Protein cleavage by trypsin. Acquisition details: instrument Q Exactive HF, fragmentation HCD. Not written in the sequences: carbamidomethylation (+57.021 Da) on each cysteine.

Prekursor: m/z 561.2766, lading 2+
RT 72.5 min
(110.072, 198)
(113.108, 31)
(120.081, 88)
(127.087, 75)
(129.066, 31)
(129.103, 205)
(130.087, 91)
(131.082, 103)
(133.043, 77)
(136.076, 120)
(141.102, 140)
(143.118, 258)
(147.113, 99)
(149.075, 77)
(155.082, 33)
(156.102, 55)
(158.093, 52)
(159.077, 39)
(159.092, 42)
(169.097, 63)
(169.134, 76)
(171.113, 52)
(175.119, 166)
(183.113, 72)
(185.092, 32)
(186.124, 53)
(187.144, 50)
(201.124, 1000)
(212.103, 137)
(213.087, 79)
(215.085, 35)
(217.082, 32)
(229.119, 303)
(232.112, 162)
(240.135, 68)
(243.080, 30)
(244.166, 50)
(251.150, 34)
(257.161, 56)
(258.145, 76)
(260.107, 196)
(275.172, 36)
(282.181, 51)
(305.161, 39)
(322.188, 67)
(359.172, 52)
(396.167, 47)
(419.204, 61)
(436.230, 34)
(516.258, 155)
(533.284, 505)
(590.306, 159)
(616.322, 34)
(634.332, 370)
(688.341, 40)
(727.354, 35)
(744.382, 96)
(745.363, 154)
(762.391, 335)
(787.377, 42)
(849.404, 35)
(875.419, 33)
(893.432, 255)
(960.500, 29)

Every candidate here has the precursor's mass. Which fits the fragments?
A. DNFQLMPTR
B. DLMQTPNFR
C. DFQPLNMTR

Answer: B, DLMQTPNFR.

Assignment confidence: 99%
Identified fragments: 175.119 is y1; 322.188 is y2; 436.230 is y3; 533.284 is y4; 634.332 is y5; 762.391 is y6; 893.432 is y7; 229.119 is b2; 158.093 is y1-NH3; 305.161 is y2-NH3; 419.204 is y3-NH3; 516.258 is y4-NH3; 616.322 is y5-H2O; 744.382 is y6-H2O; 745.363 is y6-NH3; 875.419 is y7-H2O; 201.124 is a2; 212.103 is internal PN; 232.112 is internal MQ-CO; 260.107 is internal MQ; 359.172 is internal PNF; 120.081 is imm F